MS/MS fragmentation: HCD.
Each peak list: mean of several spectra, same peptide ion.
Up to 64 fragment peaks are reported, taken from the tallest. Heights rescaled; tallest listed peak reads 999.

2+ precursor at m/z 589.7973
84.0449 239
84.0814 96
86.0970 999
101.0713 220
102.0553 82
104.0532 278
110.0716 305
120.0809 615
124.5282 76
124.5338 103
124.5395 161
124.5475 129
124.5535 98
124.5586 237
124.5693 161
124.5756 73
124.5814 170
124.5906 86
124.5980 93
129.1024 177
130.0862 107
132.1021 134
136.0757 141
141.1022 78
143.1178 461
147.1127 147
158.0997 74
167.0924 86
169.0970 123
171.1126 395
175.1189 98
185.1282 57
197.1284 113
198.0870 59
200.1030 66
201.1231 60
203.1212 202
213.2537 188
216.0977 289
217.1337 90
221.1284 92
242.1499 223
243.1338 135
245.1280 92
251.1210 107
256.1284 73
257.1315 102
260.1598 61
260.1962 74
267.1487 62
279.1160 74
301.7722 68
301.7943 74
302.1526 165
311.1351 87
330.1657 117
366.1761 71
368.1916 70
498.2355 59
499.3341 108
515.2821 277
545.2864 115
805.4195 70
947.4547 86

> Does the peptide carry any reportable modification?
No modifications to list.

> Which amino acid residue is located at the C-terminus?
Leucine or isoleucine, written L/I.

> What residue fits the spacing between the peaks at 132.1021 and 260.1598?
That is a gap of 128.0577, so it matches glutamine (Q) (residue mass 128.0586).

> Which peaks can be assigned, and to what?
| m/z | ion |
|---|---|
| 84.0449 | immonium Q-17 |
| 86.0970 | immonium L/I |
| 101.0713 | immonium Q |
| 104.0532 | immonium M |
| 120.0809 | immonium F |
| 132.1021 | y1 |
| 143.1178 | a2 |
| 171.1126 | b2 |
| 242.1499 | y2-18 |
| 243.1338 | y2-17 |
| 256.1284 | int. PAS |
| 260.1598 | y2 |
| 302.1526 | b3 |
| 330.1657 | y3-17 |
| 515.2821 | y5 |

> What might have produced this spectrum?
AVMFSQPASQL
Match probability: 99%
Next best: none in contention